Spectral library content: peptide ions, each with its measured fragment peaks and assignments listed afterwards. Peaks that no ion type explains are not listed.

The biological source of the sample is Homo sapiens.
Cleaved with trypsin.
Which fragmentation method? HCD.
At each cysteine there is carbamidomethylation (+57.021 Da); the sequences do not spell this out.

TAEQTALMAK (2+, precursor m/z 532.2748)
74.061	239	a1
84.045	209	imm(E-H2O)
84.082	294	imm(K-NH3)
86.097	999	imm(L/I)
101.072	220	imm(Q)
102.056	306	imm(E)
129.103	421	y1-H2O
130.087	198	y1-NH3
145.097	955	a2
147.113	493	y1
173.092	636	b2
201.087	120	internal AE
201.123	93	y2-NH3
218.151	200	y2
349.191	216	y3
462.274	127	y4
634.364	224	y6
745.393	98	y7-NH3
762.415	112	y7
891.458	165	y8
ID confidence: 90%